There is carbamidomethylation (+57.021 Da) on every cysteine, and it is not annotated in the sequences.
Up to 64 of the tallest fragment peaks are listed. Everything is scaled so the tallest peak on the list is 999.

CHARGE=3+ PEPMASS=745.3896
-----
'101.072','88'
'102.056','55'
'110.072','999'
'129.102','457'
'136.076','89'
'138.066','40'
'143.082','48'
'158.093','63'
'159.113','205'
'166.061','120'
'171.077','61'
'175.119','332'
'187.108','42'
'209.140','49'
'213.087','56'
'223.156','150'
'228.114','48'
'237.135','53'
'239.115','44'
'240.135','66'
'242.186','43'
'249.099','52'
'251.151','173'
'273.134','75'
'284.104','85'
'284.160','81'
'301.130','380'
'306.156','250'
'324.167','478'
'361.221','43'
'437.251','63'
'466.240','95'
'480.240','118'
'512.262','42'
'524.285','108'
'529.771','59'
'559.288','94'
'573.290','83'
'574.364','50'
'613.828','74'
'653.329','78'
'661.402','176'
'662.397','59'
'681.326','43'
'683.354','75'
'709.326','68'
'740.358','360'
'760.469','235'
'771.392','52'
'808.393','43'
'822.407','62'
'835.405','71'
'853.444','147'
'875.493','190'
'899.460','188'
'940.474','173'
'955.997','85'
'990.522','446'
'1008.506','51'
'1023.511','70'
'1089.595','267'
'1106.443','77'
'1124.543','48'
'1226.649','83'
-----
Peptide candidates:
1) SVHLKEGEQHVDDVSSALKR: 0.99
Theoretical neutral mass: 2233.1451 Da
Matched intensity: 59%
Bond coverage: 12 of 19
Source protein: Arf-GAP with Rho-GAP domain, ANK repeat and PH domain-containing protein 1 (ARAP1, Q96P48)
Species: Homo sapiens
Measured neutral mass: 2233.147 Da
Ions assigned: imm. Q at 101.072, imm. E at 102.056, imm. H at 110.072, y1-NH3 at 158.093, a2 at 159.113, y1 at 175.119, b2 at 187.108, VH-CO internal at 209.140, HL-CO internal at 223.156, VH internal at 237.135, LK internal at 242.186, HL internal at 251.151, b3-H2O at 306.156, b3 at 324.167, b4 at 437.251, b10²⁺ at 573.290, y5 at 574.364, y11²⁺ at 613.828, y6 at 661.402, y18³⁺ at 683.354, y7 at 760.469, y15²⁺ at 835.405, y8 at 875.493, y16²⁺ at 899.460, y17²⁺ at 955.997, y9 at 990.522, b9 at 1008.506, y10 at 1089.595, y11 at 1226.649

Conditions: The sample was obtained from Homo sapiens. Conditions of this sample: material: peripheral blood mononuclear cells; treatment: inflammatory stimulation; extract: cytoplasmic protein fraction; method: Q Exactive, shotgun LC-MS/MS. The protease here was trypsin. Method used for fragmentation: HCD.